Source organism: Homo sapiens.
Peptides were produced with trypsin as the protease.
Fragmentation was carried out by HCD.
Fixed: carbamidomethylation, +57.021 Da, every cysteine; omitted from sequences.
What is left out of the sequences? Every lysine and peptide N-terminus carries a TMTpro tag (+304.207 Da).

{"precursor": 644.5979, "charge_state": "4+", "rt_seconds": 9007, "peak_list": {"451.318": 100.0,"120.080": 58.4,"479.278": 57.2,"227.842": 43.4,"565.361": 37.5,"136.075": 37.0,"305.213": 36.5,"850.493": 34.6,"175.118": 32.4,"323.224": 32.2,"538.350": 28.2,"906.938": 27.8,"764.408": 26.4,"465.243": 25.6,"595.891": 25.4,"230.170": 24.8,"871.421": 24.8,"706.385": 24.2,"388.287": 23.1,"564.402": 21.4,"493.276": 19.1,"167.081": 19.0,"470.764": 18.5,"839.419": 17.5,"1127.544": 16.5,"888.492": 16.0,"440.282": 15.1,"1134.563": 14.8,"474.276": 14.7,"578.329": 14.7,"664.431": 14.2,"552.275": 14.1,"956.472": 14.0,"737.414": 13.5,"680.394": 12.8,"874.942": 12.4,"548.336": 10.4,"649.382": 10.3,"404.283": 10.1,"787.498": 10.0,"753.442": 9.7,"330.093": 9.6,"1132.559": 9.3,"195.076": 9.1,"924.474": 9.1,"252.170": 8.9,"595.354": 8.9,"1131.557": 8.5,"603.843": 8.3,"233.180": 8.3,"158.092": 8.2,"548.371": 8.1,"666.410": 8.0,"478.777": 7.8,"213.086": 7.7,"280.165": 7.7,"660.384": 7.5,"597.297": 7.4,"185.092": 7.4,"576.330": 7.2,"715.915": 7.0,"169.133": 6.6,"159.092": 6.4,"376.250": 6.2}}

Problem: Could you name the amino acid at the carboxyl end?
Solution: K = lysine.

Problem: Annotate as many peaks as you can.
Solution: 451.318: y1, 565.361: y2, 664.431: y3, 715.915: y10++, 479.278: b2, 649.382: b4, 764.408: b5, 871.421: b13++, 906.938: b14++, 956.472: b15++, 548.336: y2-NH3, 597.297: internal-PIRDD, 120.080: immonium F, 305.213: tag ion

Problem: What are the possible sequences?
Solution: SSLGDM(ox)FSPIRDDAVVNK - 99%

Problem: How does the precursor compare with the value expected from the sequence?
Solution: Since the calculated m/z is 644.5975, the error works out to +0.6 ppm.

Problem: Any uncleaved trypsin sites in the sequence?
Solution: Yes: after R11 (1 in all).

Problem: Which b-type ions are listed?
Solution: b2, b4, b5, b13, b14 and b15.